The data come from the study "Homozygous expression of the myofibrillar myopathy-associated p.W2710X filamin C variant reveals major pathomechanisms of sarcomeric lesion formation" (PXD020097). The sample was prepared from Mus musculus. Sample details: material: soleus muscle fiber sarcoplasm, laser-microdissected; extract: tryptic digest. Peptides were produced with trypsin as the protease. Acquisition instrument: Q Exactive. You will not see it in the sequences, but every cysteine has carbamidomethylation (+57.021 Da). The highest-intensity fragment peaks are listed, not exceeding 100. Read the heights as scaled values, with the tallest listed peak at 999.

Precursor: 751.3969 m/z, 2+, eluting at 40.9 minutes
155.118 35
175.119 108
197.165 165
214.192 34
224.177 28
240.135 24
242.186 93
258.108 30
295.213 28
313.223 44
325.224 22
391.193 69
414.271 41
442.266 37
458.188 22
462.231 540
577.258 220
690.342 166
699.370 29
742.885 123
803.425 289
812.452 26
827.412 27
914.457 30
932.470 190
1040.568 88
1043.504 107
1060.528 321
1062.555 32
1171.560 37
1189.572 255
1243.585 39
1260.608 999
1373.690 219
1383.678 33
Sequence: KIAEQELLDASER
Conf.: 0.99
Close rivals: none in contention
Molecular formula: C63H108N18O24
Calculated monoisotopic mass: 1500.7784 Da
Cleavages seen: 11 of 12
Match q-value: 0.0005
Explained peaks: y1 = 175.12; a2 = 214.19; b2-H2O = 224.18; b2 = 242.19; int. EQ = 258.11; b3-H2O = 295.21; b3 = 313.22; y3 = 391.19; a4 = 414.27; b4 = 442.27; int. AEQE = 458.19; y4 = 462.23; y5 = 577.26; y6 = 690.34; b6 = 699.37; precursor-NH3(2+) = 742.89; y7 = 803.43; b7 = 812.45; y8-H2O = 914.46; y8 = 932.47; b9 = 1040.57; y9-NH3 = 1043.50; y9 = 1060.53; y10-H2O = 1171.56; y10 = 1189.57; y11-NH3 = 1243.59; y11 = 1260.61; y12 = 1373.69